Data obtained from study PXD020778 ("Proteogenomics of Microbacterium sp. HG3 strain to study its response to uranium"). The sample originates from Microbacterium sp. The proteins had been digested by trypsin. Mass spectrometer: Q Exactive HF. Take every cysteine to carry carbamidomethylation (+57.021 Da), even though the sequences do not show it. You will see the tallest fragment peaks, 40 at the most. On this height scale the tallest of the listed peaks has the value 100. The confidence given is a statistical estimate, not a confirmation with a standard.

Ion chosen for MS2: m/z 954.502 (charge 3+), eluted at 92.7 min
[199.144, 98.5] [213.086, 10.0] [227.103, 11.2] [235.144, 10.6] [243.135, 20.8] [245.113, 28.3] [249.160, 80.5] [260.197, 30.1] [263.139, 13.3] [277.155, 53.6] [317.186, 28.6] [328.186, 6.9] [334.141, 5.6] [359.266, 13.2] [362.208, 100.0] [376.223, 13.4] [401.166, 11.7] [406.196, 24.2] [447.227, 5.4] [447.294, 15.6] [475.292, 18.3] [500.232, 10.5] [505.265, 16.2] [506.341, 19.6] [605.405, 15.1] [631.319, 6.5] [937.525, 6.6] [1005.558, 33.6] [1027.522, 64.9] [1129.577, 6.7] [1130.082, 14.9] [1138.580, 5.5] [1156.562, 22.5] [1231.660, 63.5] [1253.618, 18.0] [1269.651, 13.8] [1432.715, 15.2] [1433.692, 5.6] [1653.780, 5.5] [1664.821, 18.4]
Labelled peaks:
- 260.197: y2
- 359.266: y3
- 506.341: y4
- 605.405: y5
- 1005.558: y9
- 1231.660: y11
- 1129.577: y20^2+
- 199.144: b2
- 362.208: b3
- 475.292: b4
- 447.294: a4
- 213.086: PD internal
- 227.103: EP internal
- 235.144: VY-28 internal
- 243.135: IE internal
- 249.160: YI-28 internal
- 263.139: VY internal
- 277.155: YI internal
- 376.223: VYI internal
- 401.166: PSTD internal
- 406.196: YIE internal
- 505.265: VYIE internal
- 631.319: PDVYR internal
- 1130.082: y20^2+ isotope
Potential peptides:
#1 VVYIEPDVYRPAIDPEPSTDVFVLK 0.90
Mods: none; Chemical formula: C134H205N29O40; Matched intensity: 73%; Measured neutral mass: 2860.484 Da